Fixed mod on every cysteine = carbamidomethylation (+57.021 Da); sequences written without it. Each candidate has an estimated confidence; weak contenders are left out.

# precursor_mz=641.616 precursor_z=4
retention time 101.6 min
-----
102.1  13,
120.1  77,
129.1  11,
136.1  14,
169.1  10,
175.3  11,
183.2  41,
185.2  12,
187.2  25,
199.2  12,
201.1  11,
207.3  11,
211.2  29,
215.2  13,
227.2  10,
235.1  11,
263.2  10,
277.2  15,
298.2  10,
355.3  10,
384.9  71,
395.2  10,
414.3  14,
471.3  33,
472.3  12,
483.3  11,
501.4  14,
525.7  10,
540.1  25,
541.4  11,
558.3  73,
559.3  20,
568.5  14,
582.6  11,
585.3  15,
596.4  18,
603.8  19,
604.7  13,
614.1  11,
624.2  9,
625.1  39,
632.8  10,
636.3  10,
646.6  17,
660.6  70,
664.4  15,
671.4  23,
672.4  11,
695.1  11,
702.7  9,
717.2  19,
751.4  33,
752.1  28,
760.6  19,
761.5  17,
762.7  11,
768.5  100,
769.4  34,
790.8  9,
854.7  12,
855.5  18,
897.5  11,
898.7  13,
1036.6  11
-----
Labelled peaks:
- 175.3: y1 +R
- 414.3: y4 +PAA
- 471.3: y5 +G
- 558.3: y6 +S
- 671.4: y7 +L
- 768.5: y8 +P
- 384.9: y8++
- 897.5: y9 +E
- 211.2: b2 +LP
- 395.2: b4 +LA
- 664.4: b6 +LR
- 483.3: b9++ +PGM(+15.99)
- 596.4: b11++ +LI
- 625.1: b12++ +G
- 660.6: b13++ +A
- 717.2: b14++ +L
- 760.6: b15++ +S
- 898.7: b17++ +FE
- 183.2: a2
- 751.4: b15-H2O++ or y8-NH3
- 120.1: imm F
- 472.3: y5 isotope
- 559.3: y6 isotope
- 672.4: y7 isotope
- 769.4: y8 isotope
Top hit: LPLALRPGM(+15.99)LIGALSFEPLSGPAAR (confidence 99%)
Formula: C117H195N31O31S; Calculated mass: 2562.4356 Da; Explained intensity: 61%; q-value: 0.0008; Neutral mass: 2562.435 Da; Order not fixed by the main ion series: L1-P2, L3-A4, L5-R6, P7-M9, P22-A24

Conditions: The biological source of the sample is Salmonella phage SPN3US. Proteolytic enzyme: trypsin. Data were collected on Orbitrap Fusion Lumos. Fragment masses are of low resolution, good to about 0.5 m/z.